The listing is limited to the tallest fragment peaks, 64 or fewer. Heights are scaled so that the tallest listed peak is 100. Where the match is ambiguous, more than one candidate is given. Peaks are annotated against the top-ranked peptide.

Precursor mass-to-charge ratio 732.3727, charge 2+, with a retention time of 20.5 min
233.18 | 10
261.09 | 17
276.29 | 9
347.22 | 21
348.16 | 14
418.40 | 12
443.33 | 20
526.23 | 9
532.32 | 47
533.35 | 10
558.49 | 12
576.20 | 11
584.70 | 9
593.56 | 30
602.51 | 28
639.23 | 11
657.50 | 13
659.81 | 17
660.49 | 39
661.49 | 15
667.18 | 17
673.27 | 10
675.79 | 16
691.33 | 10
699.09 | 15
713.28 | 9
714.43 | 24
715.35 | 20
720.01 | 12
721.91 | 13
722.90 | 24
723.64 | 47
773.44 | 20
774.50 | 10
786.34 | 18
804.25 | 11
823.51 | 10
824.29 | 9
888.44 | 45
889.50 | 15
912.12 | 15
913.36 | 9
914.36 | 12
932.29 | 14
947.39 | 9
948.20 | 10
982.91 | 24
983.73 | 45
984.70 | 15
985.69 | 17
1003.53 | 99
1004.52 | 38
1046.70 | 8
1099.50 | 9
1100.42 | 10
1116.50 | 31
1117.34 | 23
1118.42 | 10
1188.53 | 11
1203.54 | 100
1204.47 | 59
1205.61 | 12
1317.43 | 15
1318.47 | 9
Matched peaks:
276.29	y2 +EK
347.22	y3 +A
418.40	y4 +A
532.32	y5 +N
660.49	y6 +Q
773.44	y7 +L
888.44	y8 +D
1003.53	y9 +D
1116.50	y10 +I
1203.54	y11 +S
602.51	y11(2+)
261.09	b2 +IF
576.20	b5 +SID
691.33	b6 +D
804.25	b7 +L
932.29	b8 +Q
1046.70	b9 +N
1188.53	b11 +AA
443.33	b4-H2O
673.27	b6-H2O
786.34	b7-H2O
914.36	b8-H2O
233.18	a2
1099.50	b10-H2O or y10-NH3
723.64	p-H2O(2+)
533.35	y5 13C
661.49	y6 13C
774.50	y7 13C
889.50	y8 13C
1004.52	y9 13C
1117.34	y10 13C
1204.47	y11 13C
Suggested sequence: IFSIDDLQNAAEK
Assignment confidence: secure
Mods: none
Calculated monoisotopic mass: 1462.7304 Da
Precursor mass error: +0.3 ppm
Explained intensity: 63%
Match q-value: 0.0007
Source protein: Succinate--CoA ligase [ADP-forming] subunit beta, mitochondrial (LEL_05627, A0A168G2R0)
Order not fixed by the main ion series: I1-F2, E12-K13

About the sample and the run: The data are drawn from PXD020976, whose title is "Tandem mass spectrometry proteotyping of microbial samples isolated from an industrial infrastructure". Proteins were subjected to digestion with trypsin. Mass spectrometer: LTQ Orbitrap. Fragment tolerance: 0.5 m/z.